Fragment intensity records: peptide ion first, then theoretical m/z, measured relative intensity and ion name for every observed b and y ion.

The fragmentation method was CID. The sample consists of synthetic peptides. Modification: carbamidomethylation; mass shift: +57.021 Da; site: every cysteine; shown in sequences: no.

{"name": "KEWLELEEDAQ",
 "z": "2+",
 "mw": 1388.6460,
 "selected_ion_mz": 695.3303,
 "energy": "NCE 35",
 "data": {"218.114": [6, "y2"],"258.145": [4, "b2"],"333.140": [8, "y3"],"444.224": [22, "b3"],"462.183": [24, "y4"],"529.264": [2, "b8^2"],"557.308": [41, "b4"],"586.777": [8, "b9^2"],"591.226": [44, "y5"],"622.296": [28, "b10^2"],"686.351": [87, "b5"],"704.310": [35, "y6"],"799.435": [81, "b6"],"833.352": [34, "y7"],"928.477": [68, "b7"],"946.436": [16, "y8"],"1057.520": [28, "b8"],"1132.516": [8, "y9"],"1172.547": [24, "b9"],"1243.584": [100, "b10"]}}

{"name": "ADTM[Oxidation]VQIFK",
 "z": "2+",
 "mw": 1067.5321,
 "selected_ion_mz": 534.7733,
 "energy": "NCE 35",
 "data": {"187.071": [6, "b2"],"288.119": [8, "b3"],"294.181": [42, "y2"],"407.265": [31, "y3"],"435.154": [8, "b4"],"441.741": [100, "y7^2"],"499.255": [11, "y8^2"],"634.392": [25, "y5"],"662.281": [19, "b6"],"775.365": [25, "b7"],"781.428": [17, "y6"],"882.475": [17, "y7"],"922.434": [22, "b8"]}}

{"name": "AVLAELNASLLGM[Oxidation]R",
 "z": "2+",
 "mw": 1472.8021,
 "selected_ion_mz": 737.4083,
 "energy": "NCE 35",
 "data": {"284.197": [7, "b3"],"322.154": [8, "y2"],"355.234": [8, "b4"],"379.176": [88, "y3"],"439.232": [3, "y8^2"],"484.277": [20, "b5"],"492.260": [91, "y4"],"560.295": [1, "y10^2"],"595.814": [8, "y11^2"],"597.361": [31, "b6"],"605.344": [42, "y5"],"652.356": [39, "y12^2"],"692.376": [100, "y6"],"711.404": [16, "b7"],"763.413": [44, "y7"],"782.441": [50, "b8"],"869.473": [22, "b9"],"877.456": [74, "y8"],"982.557": [36, "b10"],"990.540": [44, "y9"],"1095.641": [71, "b11"],"1119.583": [31, "y10"],"1152.662": [9, "b12"],"1190.620": [16, "y11"],"1299.698": [9, "b13"],"1303.704": [3, "y12"]}}

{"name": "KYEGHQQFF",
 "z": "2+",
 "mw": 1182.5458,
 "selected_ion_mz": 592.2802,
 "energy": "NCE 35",
 "data": {"292.166": [2, "b2"],"313.155": [18, "y2"],"372.177": [2, "b6^2"],"421.208": [7, "b3"],"436.206": [27, "b7^2"],"441.213": [3, "y3"],"478.230": [5, "b4"],"509.741": [100, "b8^2"],"528.233": [3, "y8^2"],"569.272": [16, "y4"],"615.289": [21, "b5"],"706.331": [3, "y5"],"743.347": [15, "b6"],"763.352": [7, "y6"],"871.406": [21, "b7"],"892.395": [7, "y7"],"1018.474": [2, "b8"],"1055.458": [12, "y8"]}}

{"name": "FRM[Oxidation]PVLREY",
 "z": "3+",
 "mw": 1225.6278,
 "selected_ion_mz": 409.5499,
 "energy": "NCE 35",
 "data": {"182.081": [3, "y1"],"226.110": [4, "b3^2"],"274.636": [7, "b4^2"],"290.658": [3, "y4^2"],"304.177": [3, "b2"],"311.124": [35, "y2"],"324.170": [60, "b5^2"],"380.712": [4, "b6^2"],"388.719": [13, "y6^2"],"451.212": [12, "b3"],"458.763": [1, "b7^2"],"467.225": [10, "y3"],"523.284": [10, "b8^2"],"540.287": [1, "y8^2"],"580.309": [100, "y4"],"647.333": [3, "b5"]}}

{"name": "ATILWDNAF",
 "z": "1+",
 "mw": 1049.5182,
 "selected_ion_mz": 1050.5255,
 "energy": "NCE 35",
 "data": {"399.260": [5, "b4"],"585.340": [15, "b5"],"652.273": [23, "y5"],"700.366": [14, "b6"],"765.357": [23, "y6"],"814.409": [13, "b7"],"878.441": [7, "y7"],"885.446": [100, "b8"]}}

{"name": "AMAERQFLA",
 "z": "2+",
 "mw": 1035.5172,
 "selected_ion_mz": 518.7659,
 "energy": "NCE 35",
 "data": {"203.139": [7, "y2"],"274.122": [1, "b3"],"350.207": [2, "y3"],"403.165": [5, "b4"],"417.727": [14, "y7^2"],"474.242": [100, "b8^2"],"478.266": [2, "y4"],"483.247": [4, "y8^2"],"559.266": [3, "b5"],"634.367": [6, "y5"],"687.324": [6, "b6"],"763.410": [3, "y6"],"834.447": [31, "y7"],"947.477": [1, "b8"]}}

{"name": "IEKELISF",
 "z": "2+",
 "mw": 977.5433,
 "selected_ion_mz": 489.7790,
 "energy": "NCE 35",
 "data": {"166.086": [31, "y1"],"243.134": [29, "b2"],"253.118": [73, "y2"],"363.723": [2, "b6^2"],"366.202": [15, "y3"],"368.716": [1, "y6^2"],"371.229": [4, "b3"],"407.239": [14, "b7^2"],"479.286": [2, "y4"],"500.271": [4, "b4"],"608.329": [4, "y5"],"613.356": [21, "b5"],"726.440": [100, "b6"],"736.424": [86, "y6"],"813.472": [40, "b7"],"865.467": [18, "y7"]}}

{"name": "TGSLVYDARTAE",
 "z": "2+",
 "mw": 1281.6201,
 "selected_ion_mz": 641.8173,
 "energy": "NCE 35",
 "data": {"219.098": [2, "y2"],"246.108": [4, "b3"],"320.145": [2, "y3"],"359.193": [9, "b4"],"413.190": [4, "y7^2"],"458.261": [35, "b5"],"462.725": [2, "y8^2"],"476.246": [15, "y4"],"482.248": [2, "b9^2"],"519.267": [4, "y9^2"],"532.772": [7, "b10^2"],"547.283": [16, "y5"],"562.783": [6, "y10^2"],"568.291": [43, "b11^2"],"591.293": [6, "y11^2"],"621.324": [9, "b6"],"662.310": [23, "y6"],"736.351": [6, "b7"],"807.388": [7, "b8"],"825.374": [100, "y7"],"924.442": [32, "y8"],"963.489": [14, "b9"],"1037.526": [6, "y9"],"1064.537": [4, "b10"],"1135.574": [6, "b11"]}}

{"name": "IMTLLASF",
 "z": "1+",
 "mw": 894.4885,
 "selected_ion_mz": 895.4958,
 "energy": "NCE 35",
 "data": {"324.155": [1, "y3"],"346.180": [6, "b3"],"437.239": [7, "y4"],"459.264": [20, "b4"],"550.324": [11, "y5"],"572.348": [40, "b5"],"643.385": [100, "b6"],"651.371": [16, "y6"],"730.417": [53, "b7"],"782.412": [6, "y7"]}}

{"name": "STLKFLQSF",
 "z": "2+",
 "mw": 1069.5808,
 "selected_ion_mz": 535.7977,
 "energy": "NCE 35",
 "data": {"166.086": [16, "y1"],"189.087": [6, "b2"],"253.118": [59, "y2"],"302.171": [2, "b3"],"345.713": [2, "b6^2"],"381.177": [25, "y3"],"409.742": [5, "b7^2"],"430.266": [17, "b4"],"441.758": [5, "y7^2"],"453.258": [20, "b8^2"],"492.282": [1, "y8^2"],"494.261": [4, "y4"],"577.334": [8, "b5"],"641.329": [20, "y5"],"690.419": [55, "b6"],"769.424": [16, "y6"],"818.477": [100, "b7"],"882.508": [24, "y7"],"905.509": [30, "b8"]}}